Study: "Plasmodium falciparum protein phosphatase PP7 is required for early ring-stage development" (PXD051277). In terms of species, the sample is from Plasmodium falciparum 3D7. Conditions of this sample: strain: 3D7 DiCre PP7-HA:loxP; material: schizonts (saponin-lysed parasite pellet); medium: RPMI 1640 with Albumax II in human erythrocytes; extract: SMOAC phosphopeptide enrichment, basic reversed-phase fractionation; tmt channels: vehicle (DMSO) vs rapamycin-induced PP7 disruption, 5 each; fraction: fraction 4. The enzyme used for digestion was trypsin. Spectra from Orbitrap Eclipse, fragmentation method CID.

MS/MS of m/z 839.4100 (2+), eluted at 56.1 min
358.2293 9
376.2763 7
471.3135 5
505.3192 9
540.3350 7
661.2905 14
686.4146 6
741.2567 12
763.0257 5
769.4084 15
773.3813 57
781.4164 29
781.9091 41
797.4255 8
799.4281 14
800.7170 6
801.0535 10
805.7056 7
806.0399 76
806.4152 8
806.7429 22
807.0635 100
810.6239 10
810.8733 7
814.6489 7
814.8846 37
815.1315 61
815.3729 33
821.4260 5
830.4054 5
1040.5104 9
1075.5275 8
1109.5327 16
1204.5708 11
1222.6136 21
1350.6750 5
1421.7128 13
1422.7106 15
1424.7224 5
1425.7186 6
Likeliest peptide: [+229.1629]-QIS[+79.9663]NEYEEK[+229.1629] [near certain, 99%]
Formula: C64[13C]8H115N14[15N]2O27P | Mass error: -0.6 ppm | Intensity explained: 16% | Backbone bonds with an ion: 6 of 8 | From protein: Coatomer subunit gamma (PF3D7_1145100, Q8IHR6) | Precursor neutral mass: 1676.805 Da | Stretches of unproven order: N4-E5, Y6-E7
Ion assignments:
376.2763 y(1)
505.3192 y(2)
797.4255 y(4)
1040.5104 y(6)
358.2293 b(1)
471.3135 b(2)
1109.5327 y(7)-H3PO4
1222.6136 y(8)-H3PO4
540.3350 b(3)-H3PO4
1075.5275 b(7)-H3PO4
1204.5708 b(8)-H3PO4
830.4054 prec-H2O(2+)